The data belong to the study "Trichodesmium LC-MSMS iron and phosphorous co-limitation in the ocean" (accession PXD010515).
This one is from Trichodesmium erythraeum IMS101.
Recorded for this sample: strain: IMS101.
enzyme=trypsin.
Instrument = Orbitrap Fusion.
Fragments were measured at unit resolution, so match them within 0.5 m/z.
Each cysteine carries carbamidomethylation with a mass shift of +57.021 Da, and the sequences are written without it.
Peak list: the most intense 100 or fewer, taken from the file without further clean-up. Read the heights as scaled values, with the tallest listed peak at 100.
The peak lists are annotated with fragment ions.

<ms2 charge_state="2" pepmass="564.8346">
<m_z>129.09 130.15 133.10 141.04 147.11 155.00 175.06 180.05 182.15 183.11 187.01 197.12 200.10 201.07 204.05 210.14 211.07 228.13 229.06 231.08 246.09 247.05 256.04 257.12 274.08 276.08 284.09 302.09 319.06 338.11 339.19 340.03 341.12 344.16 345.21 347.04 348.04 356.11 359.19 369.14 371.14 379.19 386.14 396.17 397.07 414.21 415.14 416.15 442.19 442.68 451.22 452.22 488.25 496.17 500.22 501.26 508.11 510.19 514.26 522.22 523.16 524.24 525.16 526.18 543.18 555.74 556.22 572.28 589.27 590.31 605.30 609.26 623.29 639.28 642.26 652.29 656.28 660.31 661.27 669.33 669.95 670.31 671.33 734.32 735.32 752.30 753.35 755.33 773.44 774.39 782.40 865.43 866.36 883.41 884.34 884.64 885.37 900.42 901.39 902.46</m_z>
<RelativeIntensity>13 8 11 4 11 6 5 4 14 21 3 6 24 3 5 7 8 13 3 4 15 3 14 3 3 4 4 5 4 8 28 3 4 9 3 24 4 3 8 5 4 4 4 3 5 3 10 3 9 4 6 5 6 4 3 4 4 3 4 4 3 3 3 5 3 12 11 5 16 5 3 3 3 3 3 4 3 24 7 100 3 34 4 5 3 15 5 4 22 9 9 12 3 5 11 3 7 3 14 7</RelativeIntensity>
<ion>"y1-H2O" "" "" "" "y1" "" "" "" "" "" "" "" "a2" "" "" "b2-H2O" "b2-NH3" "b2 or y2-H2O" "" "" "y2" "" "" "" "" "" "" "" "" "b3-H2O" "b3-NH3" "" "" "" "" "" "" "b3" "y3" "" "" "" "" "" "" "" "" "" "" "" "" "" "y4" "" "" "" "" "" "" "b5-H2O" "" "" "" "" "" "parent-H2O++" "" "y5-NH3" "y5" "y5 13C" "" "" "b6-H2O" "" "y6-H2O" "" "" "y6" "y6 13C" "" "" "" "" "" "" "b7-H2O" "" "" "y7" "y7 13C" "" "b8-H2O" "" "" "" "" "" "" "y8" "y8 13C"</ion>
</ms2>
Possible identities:
1) QVQLATELVK (confidence 99%)
Mods: none; Formula: C50H89N13O16; Error: -0.3 ppm; Intensity explained: 37%; Source protein: DUF561 domain-containing protein (Tery_4571, Q10W27); Stretches of unproven order: Q1-V2